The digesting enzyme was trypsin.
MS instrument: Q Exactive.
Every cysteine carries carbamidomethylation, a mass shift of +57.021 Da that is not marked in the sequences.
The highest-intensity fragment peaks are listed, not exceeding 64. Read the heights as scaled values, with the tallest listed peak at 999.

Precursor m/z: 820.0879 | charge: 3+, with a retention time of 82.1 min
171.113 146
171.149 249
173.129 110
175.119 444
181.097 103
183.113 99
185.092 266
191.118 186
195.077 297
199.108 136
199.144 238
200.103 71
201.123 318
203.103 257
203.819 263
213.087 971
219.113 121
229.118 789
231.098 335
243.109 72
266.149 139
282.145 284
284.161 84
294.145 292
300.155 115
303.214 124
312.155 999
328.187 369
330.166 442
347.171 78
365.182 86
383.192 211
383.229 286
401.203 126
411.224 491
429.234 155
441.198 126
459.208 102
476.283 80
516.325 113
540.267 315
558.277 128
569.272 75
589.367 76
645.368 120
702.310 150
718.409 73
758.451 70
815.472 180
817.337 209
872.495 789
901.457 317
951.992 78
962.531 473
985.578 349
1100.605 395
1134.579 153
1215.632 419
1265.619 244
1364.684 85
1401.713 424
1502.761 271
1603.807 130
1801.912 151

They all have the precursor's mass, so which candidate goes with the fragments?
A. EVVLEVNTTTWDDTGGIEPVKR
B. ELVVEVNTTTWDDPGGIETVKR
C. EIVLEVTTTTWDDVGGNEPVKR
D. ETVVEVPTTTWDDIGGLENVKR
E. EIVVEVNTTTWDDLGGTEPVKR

Result: D, ETVVEVPTTTWDDIGGLENVKR. The counts of b and y ions that match are 4 for A, 2 for B, 2 for C, 19 for D and 2 for E.

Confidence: 99%
Ions assigned:
171.113  internal IG
171.149  internal VV-CO
173.129  internal TV-CO
175.119  y1
181.097  internal PT-H2O
183.113  internal TV-H2O
199.108  internal PT
199.144  internal VV
201.123  internal TV
203.103  a2
213.087  b2-H2O
229.118  internal VE
231.098  b2
282.145  internal PTT-H2O
300.155  internal PTT
303.214  y2
312.155  b3-H2O
328.187  internal VVE
330.166  b3
401.203  internal PTTT
411.224  b4-H2O
429.234  b4
516.325  y4
540.267  b5-H2O
558.277  b5
645.368  y5
702.310  internal PTTTWD
758.451  y6
815.472  y7
872.495  y8
901.457  y16 2+
985.578  y9
1100.605  y10
1215.632  y11
1401.713  y12
1502.761  y13
1603.807  y14
1801.912  y16
Probable co-eluting peptide: FAQNIQEAGHVMGDPFEISTLR (3+, m/z 820.74): b2 219.113, b3 347.171, y4 476.283, y5 589.367, y6 718.409, y8 962.531, y10 1134.579, y11 1265.619, y12 1364.684